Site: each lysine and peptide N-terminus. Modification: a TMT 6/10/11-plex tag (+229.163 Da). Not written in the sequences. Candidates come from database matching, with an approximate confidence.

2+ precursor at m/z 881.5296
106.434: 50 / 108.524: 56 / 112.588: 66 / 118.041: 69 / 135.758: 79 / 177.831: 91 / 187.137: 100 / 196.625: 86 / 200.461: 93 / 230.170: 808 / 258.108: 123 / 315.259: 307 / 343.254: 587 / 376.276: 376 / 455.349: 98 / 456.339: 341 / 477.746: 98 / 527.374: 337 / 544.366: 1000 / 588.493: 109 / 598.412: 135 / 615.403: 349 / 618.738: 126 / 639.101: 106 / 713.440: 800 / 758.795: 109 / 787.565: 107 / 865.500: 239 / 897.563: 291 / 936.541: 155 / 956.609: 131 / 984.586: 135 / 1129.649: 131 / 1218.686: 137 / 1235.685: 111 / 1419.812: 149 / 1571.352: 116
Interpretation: IIAADLASYAPAK
Confidence: 99%
PTMs: only the fixed ones
Calculated monoisotopic mass: 1761.0442 Da
Mass error: +0.2 ppm
Bonds covered: 11 of 12
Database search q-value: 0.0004
Precursor neutral mass: 1761.045 Da
Order taken from the database: P11-A12
Annotation: 230.17 tag ion; 258.11 internal AAD; 315.26 a1; 343.25 b1; 376.28 y1; 456.34 b2; 527.37 b3; 544.37 y3; 598.41 b4; 615.40 y4; 713.44 b5; 865.50 y6; 897.56 b7; 936.54 y7; 984.59 b8; 1129.65 b9-18; 1218.69 b10; 1235.69 y10; 1419.81 y12

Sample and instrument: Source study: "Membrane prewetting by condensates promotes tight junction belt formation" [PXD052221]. Taxon: Canis lupus familiaris. Recorded for this sample: strain: MDCK-II. Digestion enzyme: trypsin. Recorded on Orbitrap Fusion Lumos.